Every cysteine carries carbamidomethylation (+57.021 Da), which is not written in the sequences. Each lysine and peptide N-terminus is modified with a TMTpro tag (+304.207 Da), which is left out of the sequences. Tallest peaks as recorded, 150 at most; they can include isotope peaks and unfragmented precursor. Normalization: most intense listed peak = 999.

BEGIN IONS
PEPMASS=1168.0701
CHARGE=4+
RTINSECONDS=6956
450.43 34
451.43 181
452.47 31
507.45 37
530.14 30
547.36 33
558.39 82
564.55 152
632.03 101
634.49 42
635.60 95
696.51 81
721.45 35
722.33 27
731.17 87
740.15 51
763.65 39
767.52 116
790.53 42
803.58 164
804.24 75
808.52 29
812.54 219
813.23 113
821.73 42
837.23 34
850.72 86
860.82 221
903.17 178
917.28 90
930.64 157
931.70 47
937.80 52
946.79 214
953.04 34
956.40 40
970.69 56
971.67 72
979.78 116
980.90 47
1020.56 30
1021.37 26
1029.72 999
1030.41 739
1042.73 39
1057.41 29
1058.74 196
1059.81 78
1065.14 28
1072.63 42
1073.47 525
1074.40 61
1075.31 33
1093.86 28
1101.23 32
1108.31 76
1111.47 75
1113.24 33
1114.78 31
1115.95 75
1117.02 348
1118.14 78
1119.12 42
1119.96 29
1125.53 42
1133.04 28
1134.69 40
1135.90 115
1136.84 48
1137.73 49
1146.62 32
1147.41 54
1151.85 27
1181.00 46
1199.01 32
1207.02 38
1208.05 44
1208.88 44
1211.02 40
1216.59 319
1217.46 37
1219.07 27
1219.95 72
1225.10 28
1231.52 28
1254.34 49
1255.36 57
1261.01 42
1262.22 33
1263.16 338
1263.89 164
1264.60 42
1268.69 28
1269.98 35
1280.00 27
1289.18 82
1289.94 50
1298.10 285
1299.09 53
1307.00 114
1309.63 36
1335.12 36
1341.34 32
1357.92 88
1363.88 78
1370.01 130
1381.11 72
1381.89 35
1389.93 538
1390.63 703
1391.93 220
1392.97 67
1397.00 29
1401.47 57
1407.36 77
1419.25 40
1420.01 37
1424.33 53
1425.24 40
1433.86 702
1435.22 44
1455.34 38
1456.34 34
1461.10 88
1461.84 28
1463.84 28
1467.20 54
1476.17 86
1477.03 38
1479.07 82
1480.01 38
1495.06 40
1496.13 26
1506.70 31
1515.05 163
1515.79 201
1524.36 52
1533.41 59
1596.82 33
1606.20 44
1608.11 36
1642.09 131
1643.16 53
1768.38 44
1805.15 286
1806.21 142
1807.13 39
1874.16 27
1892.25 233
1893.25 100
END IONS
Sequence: DSPYYQGFESYYSPSYAQSSPGALNPSSQAGVESQALK [almost certain, 99%]
Formula: C196[13C]14H308N46[15N]4O70 | Mass error: +1.8 ppm | Share of listed intensity explained: 52% | Taxon: Homo sapiens | Measured neutral mass: 4668.251 Da
Assignments: y1 451.43, y1 isotope 452.47, b2 507.45, y2 564.55, b8(2+) 632.03, y3 635.60, b9(2+) 696.51, y4 763.65, b4 767.52, y13(2+) 803.58, y5 850.72, y14(2+) 860.82, b12(2+) 903.17, y15(2+) 917.28, b5 930.64, b5 isotope 931.70, b13(2+) 946.79, y6 979.78, y6 isotope 980.90, y18(2+) 1029.72, b6 1058.74, b6 isotope 1059.81, y19(2+) 1073.47, y20(2+) 1117.02, y8 1135.90, y8 isotope 1136.84, y9 1207.02, y22(2+) 1216.59, b19(2+) 1263.16, y23(2+) 1298.10, b20(2+) 1307.00, y25(2+) 1389.93, b9 1391.93, b9 isotope 1392.97, b24(2+) 1476.17, b10 1479.07, b10 isotope 1480.01, y27(2+) 1515.05, y13 1606.20, b11 1642.09, b11 isotope 1643.16, b12 1805.15, b12 isotope 1806.21, b13 1892.25, b13 isotope 1893.25

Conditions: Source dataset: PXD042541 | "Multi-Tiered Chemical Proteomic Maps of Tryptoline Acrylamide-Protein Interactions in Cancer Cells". Species sampled: Homo sapiens. Protease: trypsin. Fragmentation | CID. Fragment tolerance: 0.5 m/z.